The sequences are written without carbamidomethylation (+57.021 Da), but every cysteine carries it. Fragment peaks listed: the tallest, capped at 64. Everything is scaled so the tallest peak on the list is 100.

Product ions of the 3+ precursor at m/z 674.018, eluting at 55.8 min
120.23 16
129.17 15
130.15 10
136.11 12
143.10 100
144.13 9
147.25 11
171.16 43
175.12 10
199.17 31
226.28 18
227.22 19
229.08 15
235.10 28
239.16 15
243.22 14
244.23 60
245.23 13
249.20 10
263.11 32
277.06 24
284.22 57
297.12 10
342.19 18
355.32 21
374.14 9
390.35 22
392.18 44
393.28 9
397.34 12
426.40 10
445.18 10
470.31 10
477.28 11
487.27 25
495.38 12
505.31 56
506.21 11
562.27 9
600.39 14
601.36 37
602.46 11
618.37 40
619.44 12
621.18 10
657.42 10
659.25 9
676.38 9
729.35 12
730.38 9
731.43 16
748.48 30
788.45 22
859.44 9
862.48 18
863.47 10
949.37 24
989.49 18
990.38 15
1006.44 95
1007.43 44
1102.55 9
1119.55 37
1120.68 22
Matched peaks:
147.25 → y1
244.23 → y2
487.27 → y4
601.36 → y5
748.48 → y6
862.48 → y7
949.37 → y8
1006.44 → y9
1119.55 → y10
171.16 → b2
284.22 → b3
397.34 → b4
199.17 → b4++
659.25 → b6
788.45 → b7
129.17 → y1-H2O
989.49 → y9-NH3
1102.55 → y10-NH3
143.10 → a2
120.23 → F immonium
602.46 → y5 isotope
863.47 → y7 isotope
1007.43 → y9 isotope
1120.68 → y10 isotope
Best match: GLLIDFEIIGSNFNNEPK
Probability correct: 99%
Also possible: none close
Formula: C92H142N22O29 | Calculated mass: 2019.0313 Da | Measured neutral mass: 2019.032 Da

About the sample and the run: The specimen is from Flavobacterium sp. 316. The sample: strain: DSM2064 (UW101); treatment: phosphate replete; dose: 1.4 mM KH2PO4; medium: Minimal A medium with glucose. Enzyme: trypsin. Acquisition instrument: Orbitrap Fusion ETD. Fragment m/z values are accurate only to about 0.5.